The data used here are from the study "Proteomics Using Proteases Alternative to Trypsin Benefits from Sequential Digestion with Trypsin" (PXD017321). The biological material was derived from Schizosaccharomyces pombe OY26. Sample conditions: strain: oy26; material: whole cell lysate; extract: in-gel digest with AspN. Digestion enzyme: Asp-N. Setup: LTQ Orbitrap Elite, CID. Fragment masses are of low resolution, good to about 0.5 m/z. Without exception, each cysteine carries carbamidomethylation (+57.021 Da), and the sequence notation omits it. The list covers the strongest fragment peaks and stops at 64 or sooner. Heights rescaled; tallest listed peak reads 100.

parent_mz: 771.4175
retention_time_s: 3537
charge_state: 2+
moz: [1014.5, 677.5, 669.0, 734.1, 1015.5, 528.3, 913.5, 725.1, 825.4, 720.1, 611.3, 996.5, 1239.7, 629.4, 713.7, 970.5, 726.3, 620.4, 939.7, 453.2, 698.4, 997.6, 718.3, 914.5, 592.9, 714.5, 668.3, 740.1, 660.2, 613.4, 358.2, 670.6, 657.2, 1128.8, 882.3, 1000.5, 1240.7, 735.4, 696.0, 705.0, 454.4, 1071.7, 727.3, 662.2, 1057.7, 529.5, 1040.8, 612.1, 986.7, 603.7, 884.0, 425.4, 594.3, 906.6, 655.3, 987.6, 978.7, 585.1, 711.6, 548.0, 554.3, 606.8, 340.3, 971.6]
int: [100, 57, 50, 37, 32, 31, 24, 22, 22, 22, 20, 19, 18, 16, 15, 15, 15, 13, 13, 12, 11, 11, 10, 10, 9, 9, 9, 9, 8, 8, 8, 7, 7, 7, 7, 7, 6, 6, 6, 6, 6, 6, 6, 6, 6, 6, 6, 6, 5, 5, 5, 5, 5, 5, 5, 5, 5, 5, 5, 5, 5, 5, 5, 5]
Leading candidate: DIEIARSQTPKNIG
How sure: secure, 99%
Alternative assignments: none close
Mods: none | Chemical formula: C65H112N20O23 | Calculated mass: 1540.8209 Da | Mass error: -0.3 ppm | Share of listed intensity explained: 54% | Bonds covered: 9 of 13 | Source protein: C-1-tetrahydrofolate synthase, cytoplasmic (SPBC839.16, Q8WZJ7) | Position in protein: 313-326 | Precursor neutral mass: 1540.820 Da | Order not fixed by the main ion series: D1-E3, S7-Q8, P10-K11
Peak assignments: {"b3": 358.2, "b4-H2O": 453.2, "y5": 528.3, "y5 isotope": 529.5, "y11++": 592.9, "y6-H2O or b11-H2O++": 611.3, "b11++": 620.4, "y6": 629.4, "b12++": 677.5, "b6": 698.4, "b13++": 734.1, "b8": 913.5, "b8 isotope": 914.5, "b9-H2O": 996.5, "b9-H2O isotope": 997.6, "y9": 1000.5, "b9": 1014.5, "b9 isotope": 1015.5, "y10": 1071.7, "b11": 1239.7, "b11 isotope": 1240.7}